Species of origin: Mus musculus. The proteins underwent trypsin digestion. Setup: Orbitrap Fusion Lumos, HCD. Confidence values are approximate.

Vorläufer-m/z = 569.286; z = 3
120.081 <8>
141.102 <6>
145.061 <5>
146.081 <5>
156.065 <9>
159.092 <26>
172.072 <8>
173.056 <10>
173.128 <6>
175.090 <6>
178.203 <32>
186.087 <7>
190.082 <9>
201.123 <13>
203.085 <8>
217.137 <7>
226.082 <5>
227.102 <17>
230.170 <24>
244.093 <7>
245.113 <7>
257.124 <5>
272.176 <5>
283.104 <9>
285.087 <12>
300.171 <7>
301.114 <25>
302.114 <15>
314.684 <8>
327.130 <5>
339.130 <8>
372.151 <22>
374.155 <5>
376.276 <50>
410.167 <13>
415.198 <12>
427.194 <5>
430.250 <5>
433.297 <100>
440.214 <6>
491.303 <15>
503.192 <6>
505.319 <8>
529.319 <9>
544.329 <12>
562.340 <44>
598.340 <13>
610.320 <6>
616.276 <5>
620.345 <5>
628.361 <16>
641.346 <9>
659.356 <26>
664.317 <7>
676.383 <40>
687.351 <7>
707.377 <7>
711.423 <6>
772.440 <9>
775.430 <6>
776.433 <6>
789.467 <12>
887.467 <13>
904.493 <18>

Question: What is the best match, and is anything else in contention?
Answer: DGQAMLWDLNEGK[TMT6plex] [very strong, 99%]

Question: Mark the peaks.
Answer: 145.061 is a2, 159.092 is W immonium, 173.056 is b2, 175.090 is int AM-CO, 186.087 is int GQ, 203.085 is int AM, 226.082 is int NE-H2O, 230.170 is whole tag, 244.093 is int NE, 257.124 is int GQA, 272.176 is int LW-CO, 283.104 is b3-H2O, 300.171 is int LW, 301.114 is b3, 302.114 is int WD, 372.151 is b4, 376.276 is y1, 415.198 is int LWD, 433.297 is y2, 503.192 is b5, 544.329 is y3-H2O, 562.340 is y3, 616.276 is b6, 659.356 is y4-NH3, 676.383 is y4, 772.440 is y5-NH3, 789.467 is y5, 887.467 is y6-NH3, 904.493 is y6

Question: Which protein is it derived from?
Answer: Small ribosomal subunit protein RACK1 (Rack1, P68040), residues 213 to 225.

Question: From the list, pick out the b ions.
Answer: b2, b3, b4, b5 and b6.